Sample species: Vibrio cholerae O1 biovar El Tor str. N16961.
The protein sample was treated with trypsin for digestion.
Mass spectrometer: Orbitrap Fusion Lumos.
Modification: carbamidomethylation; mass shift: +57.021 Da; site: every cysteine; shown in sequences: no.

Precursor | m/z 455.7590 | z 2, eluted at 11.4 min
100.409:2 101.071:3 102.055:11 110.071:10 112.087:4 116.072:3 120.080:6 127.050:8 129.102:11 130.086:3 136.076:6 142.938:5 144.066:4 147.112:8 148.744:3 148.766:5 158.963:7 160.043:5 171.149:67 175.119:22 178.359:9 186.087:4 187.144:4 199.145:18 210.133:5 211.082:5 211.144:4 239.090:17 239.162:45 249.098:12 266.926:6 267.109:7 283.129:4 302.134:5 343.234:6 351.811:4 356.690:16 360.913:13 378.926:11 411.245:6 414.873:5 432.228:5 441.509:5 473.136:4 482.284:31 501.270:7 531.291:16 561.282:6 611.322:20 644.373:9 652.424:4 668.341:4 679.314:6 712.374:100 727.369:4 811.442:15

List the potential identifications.
1) VVTEAVHR [0.99]

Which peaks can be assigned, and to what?
712.37 (y6); 171.15 (a2); 482.28 (y4); 175.12 (y1); 611.32 (y5); 199.15 (b2); 356.69 (y6²⁺); 811.44 (y7); 102.06 (immonium E); 110.07 (immonium H); 411.25 (y3); 302.13 (internal TEA); 112.09 (immonium R-NH3)

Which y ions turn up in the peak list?
y1, y3, y4, y5, y6 and y7.

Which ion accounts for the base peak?
Identity of m/z 712.374: y6 - the last 6 residues (TEAVHR), charge 1+.

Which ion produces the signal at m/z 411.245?
m/z 411.245, ion y3, the last 3 residues (VHR), charge 1+.

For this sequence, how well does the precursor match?
By calculation the m/z is 455.7589, which means an error of +0.3 ppm.